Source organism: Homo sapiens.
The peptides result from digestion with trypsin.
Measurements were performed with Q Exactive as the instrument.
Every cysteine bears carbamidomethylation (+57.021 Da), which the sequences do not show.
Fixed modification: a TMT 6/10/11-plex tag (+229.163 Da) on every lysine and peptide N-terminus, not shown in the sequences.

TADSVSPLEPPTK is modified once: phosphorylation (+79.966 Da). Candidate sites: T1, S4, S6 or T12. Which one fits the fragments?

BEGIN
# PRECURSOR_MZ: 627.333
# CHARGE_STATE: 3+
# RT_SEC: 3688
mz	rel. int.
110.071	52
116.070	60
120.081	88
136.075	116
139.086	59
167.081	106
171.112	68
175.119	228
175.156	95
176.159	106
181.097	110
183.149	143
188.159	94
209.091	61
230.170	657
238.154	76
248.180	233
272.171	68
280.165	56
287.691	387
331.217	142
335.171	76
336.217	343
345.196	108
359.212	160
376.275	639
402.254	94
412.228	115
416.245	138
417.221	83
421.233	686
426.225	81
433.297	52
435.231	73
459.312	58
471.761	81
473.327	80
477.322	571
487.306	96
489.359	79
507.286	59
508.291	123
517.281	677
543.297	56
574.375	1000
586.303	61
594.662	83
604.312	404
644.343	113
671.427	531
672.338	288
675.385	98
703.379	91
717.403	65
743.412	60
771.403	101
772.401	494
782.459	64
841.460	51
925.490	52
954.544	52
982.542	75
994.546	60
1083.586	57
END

Take b4+ at 604.312 and b5+ at 703.379: this evidence fits S6 and not S4. The assignment to S6 agrees with b1+ at 331.217, b3+ at 517.281 and b4+ at 604.312, while the assignment to T1 does not. y2+ at 477.322, y3+ at 574.375 and y4+ at 671.427 will fit S6 but will not fit T12. S6 is the site: TADSVS[+79.9663]PLEPPTK.

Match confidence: 99%
Peaks accounted for: 376.275 -> y1+ | 477.322 -> y2+ | 574.375 -> y3+ | 287.691 -> y3++ | 671.427 -> y4+ | 336.217 -> y4++ | 331.217 -> b1+ | 402.254 -> b2+ | 517.281 -> b3+ | 604.312 -> b4+ | 703.379 -> b5+ | 459.312 -> y2-H2O+ | 782.459 -> y5-H2O+ | 586.303 -> b4-H2O+ | 772.401 -> b6-H3PO4+ | 982.542 -> b8-H3PO4+ | 675.385 -> a5+ | 230.170 -> intact tag